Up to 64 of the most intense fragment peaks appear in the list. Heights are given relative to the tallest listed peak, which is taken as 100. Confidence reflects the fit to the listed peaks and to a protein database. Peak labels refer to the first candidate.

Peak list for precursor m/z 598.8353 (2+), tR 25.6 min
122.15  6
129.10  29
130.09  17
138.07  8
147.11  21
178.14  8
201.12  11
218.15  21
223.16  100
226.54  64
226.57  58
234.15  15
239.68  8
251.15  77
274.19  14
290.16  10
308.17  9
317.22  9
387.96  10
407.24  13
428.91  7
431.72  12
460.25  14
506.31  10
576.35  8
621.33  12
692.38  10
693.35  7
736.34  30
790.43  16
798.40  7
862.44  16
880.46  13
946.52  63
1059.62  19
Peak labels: 147.11 [y1 +K]; 218.15 [y2 +A]; 317.22 [y3 +V]; 576.35 [y6 +AST]; 790.43 [y8 +VD]; 946.52 [y10 +GV]; 1059.62 [y11 +L]; 251.15 [b2 +HL]; 308.17 [b3 +G]; 407.24 [b4 +V]; 506.31 [b5 +V]; 621.33 [b6 +D]; 692.38 [b7 +A]; 880.46 [b9 +ST]; 129.10 [y1-H2O]; 130.09 [y1-NH3]; 201.12 [y2-NH3]; 290.16 [b3-H2O]; 862.44 [b9-H2O]; 431.72 [b9-H2O(2+)]; 223.16 [a2]
Best hit: HLGVVDASTVAK
Confidence: high, 99%
Alternative assignments: n/a
Monoisotopic mass: 1195.6561 Da
Matched intensity: 66%
Observed mass: 1195.656 Da

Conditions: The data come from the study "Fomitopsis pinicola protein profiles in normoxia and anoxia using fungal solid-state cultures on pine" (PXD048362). The sample was prepared from Fomitopsis pinicola. Digestion enzyme: trypsin. Source instrument: Orbitrap Exploris 480.